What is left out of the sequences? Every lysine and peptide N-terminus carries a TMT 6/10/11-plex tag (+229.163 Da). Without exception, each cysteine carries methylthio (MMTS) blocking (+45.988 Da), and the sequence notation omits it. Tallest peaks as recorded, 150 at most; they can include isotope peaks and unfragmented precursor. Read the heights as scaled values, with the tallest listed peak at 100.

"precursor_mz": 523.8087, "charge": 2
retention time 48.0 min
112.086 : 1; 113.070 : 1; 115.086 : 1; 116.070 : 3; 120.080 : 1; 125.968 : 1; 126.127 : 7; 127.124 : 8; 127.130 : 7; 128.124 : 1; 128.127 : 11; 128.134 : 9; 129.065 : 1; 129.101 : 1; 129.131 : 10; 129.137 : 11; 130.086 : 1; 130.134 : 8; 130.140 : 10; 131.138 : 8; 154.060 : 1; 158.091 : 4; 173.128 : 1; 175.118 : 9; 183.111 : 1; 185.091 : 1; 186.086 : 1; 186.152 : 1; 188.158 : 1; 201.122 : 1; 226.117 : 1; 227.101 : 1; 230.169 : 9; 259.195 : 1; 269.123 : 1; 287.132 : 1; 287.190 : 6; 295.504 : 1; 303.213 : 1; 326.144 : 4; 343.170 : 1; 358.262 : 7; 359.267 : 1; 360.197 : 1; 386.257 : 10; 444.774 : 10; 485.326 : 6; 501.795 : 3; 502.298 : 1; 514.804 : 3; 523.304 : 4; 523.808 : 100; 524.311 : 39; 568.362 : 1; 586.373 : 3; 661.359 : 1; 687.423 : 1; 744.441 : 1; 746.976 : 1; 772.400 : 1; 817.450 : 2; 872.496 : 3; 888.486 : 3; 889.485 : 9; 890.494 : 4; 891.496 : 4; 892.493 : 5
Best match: GVVTTGQR
Confidence in the match: almost certain
Modified residues: only the fixed ones | Formula: C41[13C]4H80N13[15N]O14 | Calculated monoisotopic mass: 1045.6083 Da | Error: -5.2 ppm | Share of listed intensity explained: 82% | Bond coverage: 7 of 7 | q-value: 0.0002 | Residues the ladder does not order: none
Ion assignments:
ion	m/z
y1	175.118
y3	360.197
y6	661.359
b1	287.190
b2	386.257
b3	485.326
b4	586.373
b5	687.423
b6	744.441
b7	872.496
y1-17	158.091
y3-17	343.170
b4-18	568.362
a1	259.195
a2	358.262
p-18(2+)	514.804
p(2+)	523.808
internal-VT-28	173.128
internal-VT-18	183.111
internal-GQ	186.086
internal-VT	201.122
internal-TGQ-18	269.123
internal-TGQ	287.132
imm. R-17	112.086
whole tag	230.169
reporter	126.127
reporter	127.124
reporter	127.130
reporter	128.124
reporter	128.127
reporter	128.134
reporter	129.131
reporter	129.137
reporter	130.134
reporter	130.140
reporter	131.138
a2 13C	359.267
p(2+) 13C	524.311

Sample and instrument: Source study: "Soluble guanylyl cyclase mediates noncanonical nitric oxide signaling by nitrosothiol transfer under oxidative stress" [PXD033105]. The study covers Mus musculus and Rattus norvegicus. The protein sample was treated with trypsin for digestion. MS used: Q Exactive HF.